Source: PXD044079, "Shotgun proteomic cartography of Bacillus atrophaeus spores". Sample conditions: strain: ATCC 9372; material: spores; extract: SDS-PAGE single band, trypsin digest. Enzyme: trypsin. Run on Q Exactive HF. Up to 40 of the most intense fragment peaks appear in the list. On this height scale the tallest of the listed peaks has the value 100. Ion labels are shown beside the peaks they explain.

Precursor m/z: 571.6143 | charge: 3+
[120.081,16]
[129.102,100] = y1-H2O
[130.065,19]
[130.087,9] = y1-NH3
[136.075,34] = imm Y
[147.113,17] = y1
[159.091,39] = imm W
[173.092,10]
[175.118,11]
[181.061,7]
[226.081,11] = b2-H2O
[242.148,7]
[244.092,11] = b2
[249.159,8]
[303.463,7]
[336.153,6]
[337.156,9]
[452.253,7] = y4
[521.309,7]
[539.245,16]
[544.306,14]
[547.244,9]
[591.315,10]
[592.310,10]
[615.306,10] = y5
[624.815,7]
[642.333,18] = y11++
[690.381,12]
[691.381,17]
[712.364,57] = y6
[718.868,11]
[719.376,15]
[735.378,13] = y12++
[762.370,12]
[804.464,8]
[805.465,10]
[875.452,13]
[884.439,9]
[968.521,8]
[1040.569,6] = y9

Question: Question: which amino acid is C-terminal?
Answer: K, lysine.

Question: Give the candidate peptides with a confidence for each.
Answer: ENWNESLKPYYAAK
Confidence: secure, 99%

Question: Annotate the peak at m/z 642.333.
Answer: The ion y11++ gives the peak at m/z 642.333; it corresponds to the last 11 residues (NESLKPYYAAK), charge 2+.